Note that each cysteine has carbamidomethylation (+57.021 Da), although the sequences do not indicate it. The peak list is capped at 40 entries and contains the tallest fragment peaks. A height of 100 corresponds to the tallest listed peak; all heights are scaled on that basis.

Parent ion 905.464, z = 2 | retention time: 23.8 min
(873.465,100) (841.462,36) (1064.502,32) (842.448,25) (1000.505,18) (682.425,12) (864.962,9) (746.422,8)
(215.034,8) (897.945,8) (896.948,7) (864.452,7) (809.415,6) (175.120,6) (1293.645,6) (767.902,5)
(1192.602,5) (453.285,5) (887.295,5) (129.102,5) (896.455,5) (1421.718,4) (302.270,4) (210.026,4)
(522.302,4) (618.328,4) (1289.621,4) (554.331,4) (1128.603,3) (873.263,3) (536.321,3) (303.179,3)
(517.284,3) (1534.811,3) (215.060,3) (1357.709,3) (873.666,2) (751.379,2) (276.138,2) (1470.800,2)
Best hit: KM[Oxidation]LGATKPSESAM[Oxidation]GTIR
Confidence: 90%
PTMs: oxidation on M2 and oxidation on M13
Elemental formula: C74H132N22O26S2
Matched intensity: 65%
Bond coverage: 7 of 16
From protein: nucleoside-diphosphate kinase (Esi_0039_0135, D7G016)
Residues: 80-96
Protein's organism: Ectocarpus siliculosus
Identified fragments:
175.120	y1
751.379	y7
1064.502	y10
1192.602	y11
1293.645	y12
1421.718	y14
1534.811	y15
767.902	y15(2+)
276.138	b2
517.284	b5
618.328	b6
746.422	b7
1000.505	y10-CH4SO
1128.603	y11-CH4SO
1357.709	y14-CH4SO
1470.800	y15-CH4SO
453.285	b5-CH4SO
554.331	b6-CH4SO
682.425	b7-CH4SO
809.415	b16-H2O(2+)
873.465	parent-CH4SO(2+)
896.455	parent-H2O(2+)
896.948	parent-NH3(2+)

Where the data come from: Sample species: Ectocarpus siliculosus. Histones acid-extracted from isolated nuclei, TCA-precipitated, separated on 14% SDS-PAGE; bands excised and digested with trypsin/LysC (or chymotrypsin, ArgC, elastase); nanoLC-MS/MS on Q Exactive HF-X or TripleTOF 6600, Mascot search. Sample conditions: strain: Ec32; material: histones from isolated nuclei; extract: acid-extracted histones, SDS-PAGE gel band, protease digest. Enzyme used for proteolysis: trypsin. MS/MS on Q Exactive HF-X, fragmentation by HCD.